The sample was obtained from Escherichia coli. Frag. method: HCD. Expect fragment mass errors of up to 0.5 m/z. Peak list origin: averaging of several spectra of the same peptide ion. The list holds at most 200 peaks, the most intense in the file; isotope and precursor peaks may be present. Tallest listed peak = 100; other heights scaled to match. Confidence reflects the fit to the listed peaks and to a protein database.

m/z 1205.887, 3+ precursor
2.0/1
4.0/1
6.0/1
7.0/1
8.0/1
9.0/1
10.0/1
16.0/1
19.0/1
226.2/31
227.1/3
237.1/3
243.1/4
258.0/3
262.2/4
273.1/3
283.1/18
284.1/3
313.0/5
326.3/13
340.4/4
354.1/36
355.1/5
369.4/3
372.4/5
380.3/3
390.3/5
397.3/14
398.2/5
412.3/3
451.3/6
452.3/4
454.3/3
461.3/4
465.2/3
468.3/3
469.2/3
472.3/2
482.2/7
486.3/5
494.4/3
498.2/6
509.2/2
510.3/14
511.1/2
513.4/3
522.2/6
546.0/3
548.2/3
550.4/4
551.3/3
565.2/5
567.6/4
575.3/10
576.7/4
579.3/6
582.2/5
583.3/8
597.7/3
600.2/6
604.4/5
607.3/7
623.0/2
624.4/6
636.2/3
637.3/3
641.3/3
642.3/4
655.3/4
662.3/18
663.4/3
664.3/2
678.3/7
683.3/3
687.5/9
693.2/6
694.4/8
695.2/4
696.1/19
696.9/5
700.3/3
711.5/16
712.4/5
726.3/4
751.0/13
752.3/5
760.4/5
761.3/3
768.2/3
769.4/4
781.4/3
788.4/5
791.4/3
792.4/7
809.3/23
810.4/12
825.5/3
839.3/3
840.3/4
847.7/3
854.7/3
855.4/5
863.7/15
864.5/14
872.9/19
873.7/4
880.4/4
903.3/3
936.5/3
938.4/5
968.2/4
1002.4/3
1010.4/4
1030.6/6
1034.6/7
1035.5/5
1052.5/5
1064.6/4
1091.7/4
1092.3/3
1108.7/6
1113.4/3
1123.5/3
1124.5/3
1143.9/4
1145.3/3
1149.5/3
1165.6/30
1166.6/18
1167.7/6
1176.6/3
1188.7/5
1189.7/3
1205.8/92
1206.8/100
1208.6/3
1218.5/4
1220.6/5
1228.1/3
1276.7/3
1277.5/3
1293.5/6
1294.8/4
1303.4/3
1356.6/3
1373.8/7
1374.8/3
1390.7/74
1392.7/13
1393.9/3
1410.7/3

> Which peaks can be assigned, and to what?
y2 262.2, y3 390.3, y4 461.3, y6 575.3, y7 662.3, y8 809.3, y11 1108.7, y12 1165.6, y12++ 583.3, y14 1390.7, y14++ 696.1, b3 226.2, b4 283.1, b5 354.1, b6 451.3, b7 522.2, b8 579.3, b9 636.2, b17++ 694.4, b21++ 872.9, y8-H2O 791.4, y8-NH3 792.4, y15-H2O++ or b19++ 751.0, b5 13C 355.1, y7 13C 663.4, y8 13C 810.4, y12 13C 1166.6

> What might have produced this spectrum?
- Q(pyro)GGGAPAGGNIGGGQPQGGWGQPQQPQGGNQFSGGAQSR (confidence 0.99)